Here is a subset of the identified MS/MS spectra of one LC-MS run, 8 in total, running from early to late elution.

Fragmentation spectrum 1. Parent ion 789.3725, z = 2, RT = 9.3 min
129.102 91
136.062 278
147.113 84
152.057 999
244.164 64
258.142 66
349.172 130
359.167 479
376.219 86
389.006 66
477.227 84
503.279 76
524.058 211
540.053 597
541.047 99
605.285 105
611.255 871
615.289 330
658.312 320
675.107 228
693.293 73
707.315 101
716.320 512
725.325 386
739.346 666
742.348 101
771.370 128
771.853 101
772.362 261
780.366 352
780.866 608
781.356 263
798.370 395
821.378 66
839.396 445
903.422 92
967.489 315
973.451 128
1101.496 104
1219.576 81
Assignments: y1 (147.113), y3 (349.172), y4 (477.227), y5 (605.285), y6 (742.348), y7 (839.396), y8 (967.489), y10 (1219.576), b3 (359.167), b5 (611.255), b6 (739.346), b8 (973.451), b10++ (615.289), b12++ (716.320), y1-H2O (129.102), y6-NH3 (725.325), y7-H2O (821.378), b12-H2O++ (707.315), precursor-H2O++ (780.366), precursor-NH3++ (780.866), int. PHQQSD (693.293)
First choice: SRDHDKPHQQSDK
Confidence: secure, 99%
Other contenders: n/a
Share of listed intensity explained: 58% | Backbone bonds with an ion: 8 of 12 | Protein's organism: Homo sapiens

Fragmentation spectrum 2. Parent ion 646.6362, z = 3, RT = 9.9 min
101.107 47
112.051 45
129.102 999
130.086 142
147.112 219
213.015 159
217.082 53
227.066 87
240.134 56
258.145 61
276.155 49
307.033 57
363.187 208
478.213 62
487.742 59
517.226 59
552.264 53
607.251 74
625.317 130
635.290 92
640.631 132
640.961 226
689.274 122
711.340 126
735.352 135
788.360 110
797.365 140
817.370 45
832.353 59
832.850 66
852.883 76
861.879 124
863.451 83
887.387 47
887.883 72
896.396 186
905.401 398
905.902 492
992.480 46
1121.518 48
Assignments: y1 (147.112), y2 (276.155), y3 (363.187), y4 (478.213), y5 (607.251), y6 (735.352), y7 (863.451), y8 (992.480), y10++ (625.317), y12++ (711.340), y14++ (797.365), y15++ (861.879), y16++ (905.401), b5 (517.226), b7 (689.274), b8 (817.370), b14++ (788.360), b16++ (896.396), y1-H2O (129.102), y1-NH3 (130.086), y2-H2O (258.145), y8-H2O++ (487.742), y9-H2O++ (552.264), y15-H2O++ (852.883), b16-H2O++ (887.387), b16-NH3++ (887.883), a1 (101.107), precursor-H2O+++ (640.631), precursor-NH3+++ (640.961), int. SE (217.082), y16++ M+1 (905.902)
First choice: KSEGDGDKEEKKEDSEK
Confidence: secure, 99%
Other contenders: n/a
Share of listed intensity explained: 88% | Backbone bonds with an ion: 14 of 16 | Protein's organism: Homo sapiens

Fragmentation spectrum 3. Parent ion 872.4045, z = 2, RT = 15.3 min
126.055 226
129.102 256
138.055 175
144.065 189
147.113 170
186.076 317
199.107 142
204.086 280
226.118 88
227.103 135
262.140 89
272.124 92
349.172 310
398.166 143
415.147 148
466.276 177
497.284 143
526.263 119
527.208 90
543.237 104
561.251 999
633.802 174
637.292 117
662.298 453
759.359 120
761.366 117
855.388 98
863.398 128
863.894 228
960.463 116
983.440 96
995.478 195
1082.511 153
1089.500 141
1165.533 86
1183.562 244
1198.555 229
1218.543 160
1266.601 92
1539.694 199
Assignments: y1 (147.113), y2 (262.140), y3 (349.172), y5 (561.251), y6 (662.298), y7 (761.366), y9 (960.463), y10 (1089.500), y11 (1218.543), y14++ (759.359), b2 (227.103), b4 (398.166), b5 (526.263), b8 (855.388), b9 (983.440), b10 (1082.511), b11 (1183.562), y1-H2O (129.102), y5-H2O (543.237), b6-H2O (637.292), a2 (199.107), precursor-H2O++ (863.398), precursor-NH3++ (863.894), int. PDSD (415.147)
First choice: PEGNKEEAQVTPDSDK
Confidence: secure, 99%
Other contenders: n/a
Share of listed intensity explained: 63% | Backbone bonds with an ion: 12 of 15 | Protein's organism: Homo sapiens

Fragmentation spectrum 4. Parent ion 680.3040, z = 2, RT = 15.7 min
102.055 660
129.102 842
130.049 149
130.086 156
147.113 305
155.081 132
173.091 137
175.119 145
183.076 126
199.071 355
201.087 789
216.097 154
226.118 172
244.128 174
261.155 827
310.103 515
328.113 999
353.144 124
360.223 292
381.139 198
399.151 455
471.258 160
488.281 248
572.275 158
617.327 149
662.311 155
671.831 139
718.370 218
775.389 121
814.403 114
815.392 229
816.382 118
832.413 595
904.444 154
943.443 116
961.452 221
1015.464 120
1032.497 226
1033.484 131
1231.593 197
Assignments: y1 (147.113), y2 (261.155), y3 (360.223), y4 (488.281), y5 (617.327), y6 (718.370), y7 (832.413), y8 (961.452), y9 (1032.497), b2 (199.071), b3 (328.113), b4 (399.151), y1-H2O (129.102), y1-NH3 (130.086), y2-NH3 (244.128), y4-NH3 (471.258), y7-H2O (814.403), y7-NH3 (815.392), y8-H2O (943.443), y9-NH3 (1015.464), b3-H2O (310.103), b4-H2O (381.139), int. EA-CO (173.091), int. EA-H2O (183.076), int. EA (201.087), int. NT (216.097), Imm-E (102.055)
First choice: (-17.03)-QSEAENTEQVNK
Confidence: secure, 99%
Other contenders: n/a
Share of listed intensity explained: 83% | Backbone bonds with an ion: 10 of 11 | Protein's organism: Homo sapiens

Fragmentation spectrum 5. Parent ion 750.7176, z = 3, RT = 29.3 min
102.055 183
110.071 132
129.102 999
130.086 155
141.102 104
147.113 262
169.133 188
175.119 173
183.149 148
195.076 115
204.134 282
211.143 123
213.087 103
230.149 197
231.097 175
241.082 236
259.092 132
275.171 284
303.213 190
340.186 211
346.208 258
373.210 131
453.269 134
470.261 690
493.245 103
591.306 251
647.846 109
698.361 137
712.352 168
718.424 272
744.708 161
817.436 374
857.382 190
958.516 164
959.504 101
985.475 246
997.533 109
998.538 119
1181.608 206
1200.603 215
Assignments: y1 (147.113), y3 (373.210), y4 (470.261), y7 (857.382), y8 (985.475), y8++ (493.245), y10 (1181.608), y10++ (591.306), y11++ (647.846), y14++ (817.436), b2 (259.092), y1-H2O (129.102), y1-NH3 (130.086), b2-H2O (241.082), a1 (102.055), a2 (231.097), precursor-H2O+++ (744.708), int. PI-CO (183.149), int. PI (211.143), int. TK (230.149), int. PIE (340.186), int. PIEL (453.269), int. PVKEEE (712.352)
First choice: EEETKPIELPVKEEEPPEK
Confidence: secure, 99%
Other contenders: n/a
Share of listed intensity explained: 65% | Backbone bonds with an ion: 9 of 18 | Protein's organism: Homo sapiens

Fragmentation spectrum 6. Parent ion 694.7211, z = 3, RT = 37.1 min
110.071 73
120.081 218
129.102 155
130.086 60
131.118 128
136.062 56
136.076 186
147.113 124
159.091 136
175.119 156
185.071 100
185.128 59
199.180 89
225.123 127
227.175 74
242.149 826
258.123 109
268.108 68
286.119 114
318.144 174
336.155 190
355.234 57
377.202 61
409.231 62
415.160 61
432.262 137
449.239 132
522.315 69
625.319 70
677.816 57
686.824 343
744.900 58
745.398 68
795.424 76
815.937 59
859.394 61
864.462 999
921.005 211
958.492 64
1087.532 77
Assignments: y1 (175.119), y3 (409.231), y4 (522.315), y8 (864.462), y13++ (744.900), y15++ (815.937), y17++ (921.005), b2 (242.149), b3 (355.234), b2-NH3 (225.123), Imm-H (110.071), y13++ M+1 (745.398)
First choice: IQIPAAPIREEAAAEIPHR
Confidence: probable, 90%
Other contenders: n/a
Share of listed intensity explained: 47% | Backbone bonds with an ion: 8 of 18 | Protein's organism: Homo sapiens

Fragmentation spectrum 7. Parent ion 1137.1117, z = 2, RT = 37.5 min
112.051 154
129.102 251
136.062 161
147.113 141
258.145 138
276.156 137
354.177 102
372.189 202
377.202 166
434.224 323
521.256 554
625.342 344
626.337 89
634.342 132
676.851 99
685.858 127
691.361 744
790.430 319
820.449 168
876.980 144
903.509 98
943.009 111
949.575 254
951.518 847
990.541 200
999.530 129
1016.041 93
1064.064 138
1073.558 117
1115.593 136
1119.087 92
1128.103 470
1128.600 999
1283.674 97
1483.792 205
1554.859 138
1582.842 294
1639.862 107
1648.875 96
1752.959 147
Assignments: y1 (147.113), y2 (276.156), y3 (377.202), y4 (434.224), y5 (521.256), y6 (634.342), y7 (691.361), y8 (790.430), y9 (903.509), y10 (990.541), y16 (1648.875), y18++ (951.518), y19++ (1016.041), b3 (372.189), b5 (625.342), b11 (1283.674), b12++ (685.858), b13 (1483.792), b14 (1582.842), b15 (1639.862), b15++ (820.449), b16 (1752.959), b16++ (876.980), b19++ (999.530), b20++ (1064.064), y1-H2O (129.102), y2-H2O (258.145), y18-NH3++ (943.009), b3-H2O (354.177), b12-H2O++ (676.851), a14 (1554.859), precursor-H2O++ (1128.103), precursor-NH3++ (1128.600)
First choice: NKEPRPPSYTISIVGLSGTEK
Confidence: secure, 99%
Other contenders: n/a
Share of listed intensity explained: 89% | Backbone bonds with an ion: 13 of 20 | Protein's organism: Homo sapiens

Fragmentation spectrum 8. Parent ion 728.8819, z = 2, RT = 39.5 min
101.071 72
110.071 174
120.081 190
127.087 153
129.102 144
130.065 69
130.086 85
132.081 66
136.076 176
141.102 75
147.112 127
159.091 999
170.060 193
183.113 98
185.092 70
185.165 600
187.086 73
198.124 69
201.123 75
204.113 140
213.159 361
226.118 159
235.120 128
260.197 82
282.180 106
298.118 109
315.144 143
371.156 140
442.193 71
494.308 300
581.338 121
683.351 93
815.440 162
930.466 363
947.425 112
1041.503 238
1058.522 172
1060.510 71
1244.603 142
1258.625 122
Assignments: y1 (147.112), y2 (260.197), y4 (494.308), y5 (581.338), y7 (815.440), y8 (930.466), y9 (1058.522), y10 (1244.603), b2 (213.159), b9 (1060.510), y1-H2O (129.102), y1-NH3 (130.086), y9-NH3 (1041.503), a2 (185.165), int. SP (185.092), int. PH (235.120), int. WQ (315.144), Imm-Q (101.071), Imm-H (110.071), Imm-F (120.081), Imm-W (159.091)
First choice: VLWQDSFSPHLK
Confidence: secure, 99%
Other contenders: n/a
Share of listed intensity explained: 69% | Backbone bonds with an ion: 9 of 11 | Protein's organism: Homo sapiens

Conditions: The sample was obtained from Homo sapiens. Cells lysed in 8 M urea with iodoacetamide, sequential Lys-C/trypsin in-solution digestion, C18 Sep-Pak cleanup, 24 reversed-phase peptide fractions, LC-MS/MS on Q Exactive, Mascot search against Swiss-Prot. Sample details: run type: fraction series; strain: HCCLM3; material: cells; health: hepatocellular carcinoma; method: Q Exactive, data-dependent LC-MS/MS. Fragmentation: HCD.